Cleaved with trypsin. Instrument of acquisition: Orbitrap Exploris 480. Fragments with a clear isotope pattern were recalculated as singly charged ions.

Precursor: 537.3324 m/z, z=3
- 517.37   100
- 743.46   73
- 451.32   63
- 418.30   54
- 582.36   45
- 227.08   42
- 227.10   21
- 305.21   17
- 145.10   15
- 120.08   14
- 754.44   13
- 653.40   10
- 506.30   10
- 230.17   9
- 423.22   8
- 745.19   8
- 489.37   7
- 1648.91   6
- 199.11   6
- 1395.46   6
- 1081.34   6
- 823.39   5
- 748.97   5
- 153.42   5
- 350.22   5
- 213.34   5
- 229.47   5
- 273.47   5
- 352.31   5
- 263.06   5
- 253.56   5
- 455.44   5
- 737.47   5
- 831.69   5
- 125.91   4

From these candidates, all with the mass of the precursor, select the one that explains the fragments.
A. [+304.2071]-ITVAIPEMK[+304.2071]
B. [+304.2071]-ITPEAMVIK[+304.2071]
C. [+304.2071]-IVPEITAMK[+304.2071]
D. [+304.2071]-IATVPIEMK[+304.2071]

Option C. b and y ions matched in the spectrum: 3 for A, 2 for B, 7 for C and 3 for D.

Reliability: confident
Annotated peaks: [(199.11, "internal PE-CO"), (227.10, "internal PE"), (305.21, "tag ion"), (418.30, "b1"), (451.32, "y1"), (489.37, "a2"), (517.37, "b2"), (582.36, "y2"), (653.40, "y3"), (743.46, "b4"), (754.44, "y4")]